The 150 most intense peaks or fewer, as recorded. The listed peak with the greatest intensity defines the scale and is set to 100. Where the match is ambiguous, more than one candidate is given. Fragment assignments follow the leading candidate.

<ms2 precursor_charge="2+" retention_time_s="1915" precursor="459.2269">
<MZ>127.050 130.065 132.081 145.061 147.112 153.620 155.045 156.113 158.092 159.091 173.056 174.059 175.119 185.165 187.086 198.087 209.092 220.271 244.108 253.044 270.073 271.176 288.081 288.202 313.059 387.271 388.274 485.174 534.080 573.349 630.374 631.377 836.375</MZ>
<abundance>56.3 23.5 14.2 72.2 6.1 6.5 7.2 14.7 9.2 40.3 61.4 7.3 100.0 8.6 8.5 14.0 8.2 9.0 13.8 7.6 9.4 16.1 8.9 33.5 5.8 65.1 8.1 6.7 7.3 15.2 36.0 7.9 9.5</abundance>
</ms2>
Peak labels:
  175.12 y(1)
  288.20 y(2)
  387.27 y(3)
  573.35 y(4)
  630.37 y(5)
  173.06 b(2)
  288.08 b(3)
  158.09 y(1)-NH3
  271.18 y(2)-NH3
  155.05 b(2)-H2O
  270.07 b(3)-H2O
  145.06 a(2)
  244.11 int GW
  159.09 imm. W
  174.06 b(2) isotope
  388.27 y(3) isotope
  631.38 y(5) isotope
Best candidate: DGDGWVIR
Estimated confidence: 99%
Other possibilities: none
Mods: none; Chemical formula: C40H60N12O13; Intensity explained: 71%; Bonds covered: 6 of 7; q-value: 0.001; From protein: Beta-barrel pore-forming toxin aerolysin (aerA, A0AAW7IBK9); Residues: 168-175; Observed mass: 916.439 Da; Residues the ladder does not order: D1-G2

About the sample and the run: The study's record names Aeromonas bestiarum and Aeromonas rivuli. Recorded for this sample: strain: DSM 13956; material: culture supernatant (secretome); medium: M9 minimal medium with amorphous chitin 0.5 g/L. Proteolysis was carried out with trypsin. Acquired on Q Exactive HF with HCD.